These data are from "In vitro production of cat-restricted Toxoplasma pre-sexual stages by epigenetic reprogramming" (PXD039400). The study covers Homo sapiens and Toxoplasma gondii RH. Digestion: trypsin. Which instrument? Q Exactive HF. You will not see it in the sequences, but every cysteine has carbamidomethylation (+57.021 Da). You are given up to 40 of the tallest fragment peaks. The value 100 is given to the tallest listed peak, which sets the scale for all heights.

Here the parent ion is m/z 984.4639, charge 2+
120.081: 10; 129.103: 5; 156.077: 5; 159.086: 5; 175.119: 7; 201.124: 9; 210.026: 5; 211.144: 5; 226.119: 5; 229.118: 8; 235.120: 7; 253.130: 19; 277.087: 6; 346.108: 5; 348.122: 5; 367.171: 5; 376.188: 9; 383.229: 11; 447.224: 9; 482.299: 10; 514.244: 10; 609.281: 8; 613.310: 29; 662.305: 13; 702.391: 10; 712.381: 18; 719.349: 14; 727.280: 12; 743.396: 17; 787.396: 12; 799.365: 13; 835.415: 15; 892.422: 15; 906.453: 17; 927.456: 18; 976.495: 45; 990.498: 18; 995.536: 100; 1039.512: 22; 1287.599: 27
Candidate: DLFAM[Oxidation]ESYPSVVVFNPH (confidence 99%)
Mods: oxidation on M5
Chemical formula: C91H130N20O27S
Monoisotopic mass: 1966.9135 Da
Precursor error: -0.1 ppm
Protein: Putative thioredoxin (BN1205_038570, B6KPH1)
Protein's organism: Toxoplasma gondii
Cleavage: one end was not made by the enzyme
Order not fixed by the main ion series: D1-L2, M5-Y8, P9-V11
Assigned peaks:
120.081: 10 "immonium F"; 129.103: 5 "?"; 156.077: 5 "y_1+"; 159.086: 5 "?"; 175.119: 7 "?"; 201.124: 9 "a_2+"; 210.026: 5 "?"; 211.144: 5 "?"; 226.119: 5 "?"; 229.118: 8 "b_2+"; 235.120: 7 "y_2-H2O+"; 253.130: 19 "y_2+"; 277.087: 6 "?"; 346.108: 5 "?"; 348.122: 5 "AM[Oxidation]E internal"; 367.171: 5 "y_3+"; 376.188: 9 "b_3+"; 383.229: 11 "PSVV internal"; 447.224: 9 "b_4+"; 482.299: 10 "PSVVV internal"; 514.244: 10 "y_4+"; 609.281: 8 "?"; 613.310: 29 "y_5+"; 662.305: 13 "?"; 702.391: 10 "?"; 712.381: 18 "y_6+"; 719.349: 14 "?"; 727.280: 12 "?"; 743.396: 17 "?"; 787.396: 12 "?"; 799.365: 13 "?"; 835.415: 15 "?"; 892.422: 15 "?"; 906.453: 17 "?"; 927.456: 18 "?"; 976.495: 45 "?"; 990.498: 18 "?"; 995.536: 100 "y_9+"; 1039.512: 22 "?"; 1287.599: 27 "?"